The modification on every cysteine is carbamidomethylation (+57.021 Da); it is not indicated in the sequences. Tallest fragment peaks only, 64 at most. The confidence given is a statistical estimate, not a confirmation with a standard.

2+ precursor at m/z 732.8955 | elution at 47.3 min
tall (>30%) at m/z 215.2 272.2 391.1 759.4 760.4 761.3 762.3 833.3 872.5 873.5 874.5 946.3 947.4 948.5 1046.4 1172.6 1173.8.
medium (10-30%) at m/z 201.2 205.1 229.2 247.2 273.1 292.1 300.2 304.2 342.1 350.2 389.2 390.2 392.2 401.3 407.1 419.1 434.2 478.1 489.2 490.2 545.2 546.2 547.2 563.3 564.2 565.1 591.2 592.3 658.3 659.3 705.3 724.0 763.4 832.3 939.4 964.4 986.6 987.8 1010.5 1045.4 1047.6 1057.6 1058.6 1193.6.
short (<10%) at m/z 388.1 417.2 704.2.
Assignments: 478.1 [y4], 591.2 [y5 +L], 704.2 [y6 +L], 833.3 [y7 +E], 417.2 [y7++], 947.4 [y8 +N], 1046.4 [y9 +V], 1193.6 [y10 +F], 272.2 [b2 +RD], 419.1 [b3 +F], 761.3 [b6 +VNE], 401.3 [b3-H2O], 391.1 [a3], 724.0 [p-H2O++], 948.5 [y8 M+1], 1047.6 [y9 M+1]
Putative peptide: RDFVNELLTTEK 0.90
Molecular formula: C64H105N17O22
Share of listed intensity explained: 33%
Cleavages seen: 7 of 11
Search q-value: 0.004
Source protein: Uncharacterized protein YusN (yusN, O32180)
Protein positions: 24-35
Species: Bacillus subtilis
Cleavage: one end was not made by the enzyme

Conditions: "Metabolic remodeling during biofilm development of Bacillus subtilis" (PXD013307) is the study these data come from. The analysed material came from Bacillus subtilis subsp. subtilis NCIB 3610 = ATCC 6051 = DSM 10. The sample: strain: NCIB 3610; material: pellicle biofilm cells; time: 32 h. The enzyme used for digestion was trypsin. Fragmentation = HCD. Fragment tolerance: 0.5 m/z.